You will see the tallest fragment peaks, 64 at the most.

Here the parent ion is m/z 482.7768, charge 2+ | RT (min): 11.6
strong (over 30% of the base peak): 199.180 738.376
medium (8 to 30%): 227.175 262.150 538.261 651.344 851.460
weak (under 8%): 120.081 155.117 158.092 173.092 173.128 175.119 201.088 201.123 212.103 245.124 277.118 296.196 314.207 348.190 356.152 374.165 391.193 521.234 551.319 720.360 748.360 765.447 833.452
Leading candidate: LLSIFESR
Reliability: 0.99
Monoisotopic mass: 963.5389 Da
Intensity explained: 95%
Backbone bonds with an ion: 7 of 7
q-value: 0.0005
Stretches of unproven order: none
Identified fragments: 738.376: y6 | 199.180: a2 | 538.261: y4 | 262.150: y2 | 851.460: y7 | 227.175: b2 | 651.344: y5 | 173.128: internal-LS-CO | 296.196: b3-H2O | 720.360: y6-H2O | 175.119: y1 | 314.207: b3 | 391.193: y3 | 201.123: internal-LS | 521.234: y4-NH3 | 833.452: y7-H2O | 245.124: y2-NH3 | 277.118: internal-FE | 120.081: immonium F | 348.190: internal-SIF | 374.165: y3-NH3 | 158.092: y1-NH3

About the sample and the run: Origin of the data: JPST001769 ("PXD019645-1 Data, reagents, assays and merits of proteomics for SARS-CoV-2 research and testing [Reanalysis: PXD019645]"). Cleaved with trypsin. Acquisition was done on Orbitrap Fusion Lumos.